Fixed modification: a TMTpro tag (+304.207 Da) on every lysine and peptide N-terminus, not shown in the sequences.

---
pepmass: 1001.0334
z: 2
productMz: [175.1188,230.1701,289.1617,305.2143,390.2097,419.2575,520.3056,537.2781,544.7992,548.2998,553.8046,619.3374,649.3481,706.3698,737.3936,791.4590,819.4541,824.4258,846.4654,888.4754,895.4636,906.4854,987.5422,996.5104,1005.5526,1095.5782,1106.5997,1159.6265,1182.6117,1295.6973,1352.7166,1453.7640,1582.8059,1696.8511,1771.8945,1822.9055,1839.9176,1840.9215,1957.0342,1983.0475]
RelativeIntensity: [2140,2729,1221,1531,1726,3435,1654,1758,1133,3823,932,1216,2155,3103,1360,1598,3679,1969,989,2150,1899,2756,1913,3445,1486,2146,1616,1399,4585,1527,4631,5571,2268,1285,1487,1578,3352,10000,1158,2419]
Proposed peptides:
#1 NETGLSVTASSLFTGGR (prob. 0.99)
Modifications: only the fixed ones
Calculated mass: 2000.0499 Da
Intensity explained: 71%
Bonds covered: 14 of 16
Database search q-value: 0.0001
From protein: Hormone-sensitive lipase (Lipe, P54310)
Protein positions: 198-214
Measured neutral mass: 2000.052 Da
Order taken from the database: S11-L12
Matched peaks: y1 175.1188; y3 289.1617; intact tag 305.2143; y4 390.2097; b1 419.2575; a2 520.3056; y5 537.2781; b2 548.2998; b3 649.3481; b4 706.3698; y7 737.3936; a5 791.4590; b5 819.4541; y8 824.4258; b6-18 888.4754; y9 895.4636; b6 906.4854; b7-18 987.5422; y10 996.5104; b7 1005.5526; y11 1095.5782; b8 1106.5997; b9-18 1159.6265; y12 1182.6117; y13 1295.6973; y14 1352.7166; y15 1453.7640; y16 1582.8059

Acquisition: Species sampled: Mus musculus. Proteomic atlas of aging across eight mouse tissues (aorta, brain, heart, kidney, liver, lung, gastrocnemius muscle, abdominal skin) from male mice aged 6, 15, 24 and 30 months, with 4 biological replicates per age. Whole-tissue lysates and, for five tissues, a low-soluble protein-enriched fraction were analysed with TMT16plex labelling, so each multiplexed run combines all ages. Sample details: strain: C57BL/6J; genotype: wild type; mixed in run: ages 6, 15, 24 and 30 months. Digestion protease: trypsin. Spectrometer: Orbitrap Fusion Lumos.